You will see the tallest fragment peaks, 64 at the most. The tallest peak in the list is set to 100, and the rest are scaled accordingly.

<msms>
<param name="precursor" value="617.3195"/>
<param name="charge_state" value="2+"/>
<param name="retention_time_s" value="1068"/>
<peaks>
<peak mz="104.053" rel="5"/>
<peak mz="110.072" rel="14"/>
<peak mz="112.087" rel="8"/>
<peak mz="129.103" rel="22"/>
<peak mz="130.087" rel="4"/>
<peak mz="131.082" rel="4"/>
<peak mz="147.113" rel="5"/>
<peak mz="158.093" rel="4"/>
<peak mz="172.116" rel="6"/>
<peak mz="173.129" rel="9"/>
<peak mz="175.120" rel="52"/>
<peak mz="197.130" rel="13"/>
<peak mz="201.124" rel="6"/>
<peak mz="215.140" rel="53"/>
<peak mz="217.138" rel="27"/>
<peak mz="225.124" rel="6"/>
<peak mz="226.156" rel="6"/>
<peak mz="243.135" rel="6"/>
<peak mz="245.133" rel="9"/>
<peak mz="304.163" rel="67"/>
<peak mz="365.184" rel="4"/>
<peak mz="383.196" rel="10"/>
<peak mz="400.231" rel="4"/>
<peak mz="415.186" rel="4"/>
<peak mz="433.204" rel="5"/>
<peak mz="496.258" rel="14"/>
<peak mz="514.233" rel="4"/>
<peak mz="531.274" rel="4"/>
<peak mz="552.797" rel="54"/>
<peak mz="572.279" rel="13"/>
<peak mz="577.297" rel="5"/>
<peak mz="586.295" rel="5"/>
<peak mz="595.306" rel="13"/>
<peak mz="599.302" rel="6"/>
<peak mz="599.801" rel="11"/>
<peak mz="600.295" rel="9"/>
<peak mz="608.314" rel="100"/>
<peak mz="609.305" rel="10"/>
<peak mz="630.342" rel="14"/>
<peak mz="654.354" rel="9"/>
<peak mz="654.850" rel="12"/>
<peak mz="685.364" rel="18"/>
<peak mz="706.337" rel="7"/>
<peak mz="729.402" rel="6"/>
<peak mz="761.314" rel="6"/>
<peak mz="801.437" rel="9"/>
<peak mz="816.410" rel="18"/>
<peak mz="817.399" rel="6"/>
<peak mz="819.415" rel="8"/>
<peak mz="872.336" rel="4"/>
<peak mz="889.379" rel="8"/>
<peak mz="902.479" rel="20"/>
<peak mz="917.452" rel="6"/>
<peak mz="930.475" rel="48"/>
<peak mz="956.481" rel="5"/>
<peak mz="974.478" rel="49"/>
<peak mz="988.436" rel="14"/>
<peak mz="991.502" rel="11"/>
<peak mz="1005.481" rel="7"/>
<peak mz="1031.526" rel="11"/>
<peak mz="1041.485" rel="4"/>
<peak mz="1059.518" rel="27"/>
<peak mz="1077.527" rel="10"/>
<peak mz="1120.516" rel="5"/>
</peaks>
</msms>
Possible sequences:
#1 EIGTMLREER (confidence 0.99)
Chemical formula: C50H88N16O18S
Monoisotopic mass: 1232.6183 Da
Explained intensity: 70%
Bonds covered: 5 of 9
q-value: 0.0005
Precursor neutral mass: 1232.624 Da
Explained peaks: 104.053 is M immonium, 112.087 is R-17 immonium, 158.093 is y1-17, 175.120 is y1, 215.140 is a2, 217.138 is internal-ML-28, 225.124 is b2-18, 243.135 is b2, 245.133 is internal-ML, 304.163 is y2, 383.196 is b4-18, 433.204 is y3, 496.258 is y8(2+), 514.233 is b5-18, 552.797 is y9(2+), 572.279 is y4-17, 608.314 is precursor-18(2+), 685.364 is y5-17, 801.437 is b7, 816.410 is y6-17, 902.479 is a8, 917.452 is y7-17, 930.475 is b8, 974.478 is y8-17, 991.502 is y8, 1031.526 is a9, 1059.518 is b9
Probable co-eluting peptide: LDGEIETDSVR, charge 2, m/z 617.31; its peaks: 415.186 is b4, 577.297 is y5, 706.337 is y6, 1120.516 is y10

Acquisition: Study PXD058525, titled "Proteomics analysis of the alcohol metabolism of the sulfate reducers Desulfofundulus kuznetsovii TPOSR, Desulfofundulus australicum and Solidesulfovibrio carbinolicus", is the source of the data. Conditions of this sample: material: cells; genotype: wild type; treatment: electron donor: methanol; dose: 20 mM; medium: sulfate basal medium with cobalt and vitamin B12; time: mid-exponential phase. Proteolysis: trypsin. The instrument was Orbitrap Exploris 480, and the fragmentation method was HCD.